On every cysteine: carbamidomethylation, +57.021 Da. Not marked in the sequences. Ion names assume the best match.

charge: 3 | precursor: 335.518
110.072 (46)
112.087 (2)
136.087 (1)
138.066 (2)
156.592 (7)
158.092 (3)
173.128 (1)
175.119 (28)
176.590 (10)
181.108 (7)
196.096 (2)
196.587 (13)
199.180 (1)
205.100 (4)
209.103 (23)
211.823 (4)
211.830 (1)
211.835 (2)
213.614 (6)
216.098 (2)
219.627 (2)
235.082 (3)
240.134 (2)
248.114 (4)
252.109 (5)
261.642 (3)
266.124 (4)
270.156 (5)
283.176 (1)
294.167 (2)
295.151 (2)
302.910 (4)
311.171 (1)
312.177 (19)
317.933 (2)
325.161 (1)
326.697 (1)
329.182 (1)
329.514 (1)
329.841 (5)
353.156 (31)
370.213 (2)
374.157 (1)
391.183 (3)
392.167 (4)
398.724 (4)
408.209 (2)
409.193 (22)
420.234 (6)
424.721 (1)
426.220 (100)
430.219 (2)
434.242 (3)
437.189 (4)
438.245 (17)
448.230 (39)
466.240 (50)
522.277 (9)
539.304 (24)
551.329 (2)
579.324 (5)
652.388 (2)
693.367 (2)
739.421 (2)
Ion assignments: 175.12: y1 +R, 312.18: y2 +H, 156.59: y2(2+), 426.22: y3 +N, 213.61: y3(2+), 539.30: y4 +L, 270.16: y4(2+), 652.39: y5 +L, 326.70: y5(2+), 739.42: y6 +S, 370.21: y6(2+), 398.72: y7(2+) +G, 434.24: y8(2+) +A, 209.10: b2 +HA, 266.12: b3 +G, 353.16: b4 +S, 466.24: b5 +L, 579.32: b6 +L, 693.37: b7 +N, 158.09: y1-NH3, 294.17: y2-H2O, 295.15: y2-NH3, 408.21: y3-H2O, 409.19: y3-NH3, 205.10: y3-NH3(2+), 522.28: y4-NH3, 261.64: y4-NH3(2+), 248.11: b3-H2O, 448.23: b5-H2O, 181.11: a2, 325.16: a4, 438.25: a5, 551.33: a6, 329.51: precursor-H2O(3+), 329.84: precursor-NH3(3+), 216.10: internal AGS, 252.11: internal NH, 329.18: internal AGSL, 110.07: immonium H, 112.09: immonium R-NH3
Top candidate: HAGSLLNHR - low, 50% or HAGSLINHR - low, 50%
Mass alone cannot separate the I and L versions.
Neutral mass: 1003.532 Da

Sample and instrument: The origin of the sample is Homo sapiens. The enzyme used for digestion was trypsin. The data were collected using HCD fragmentation.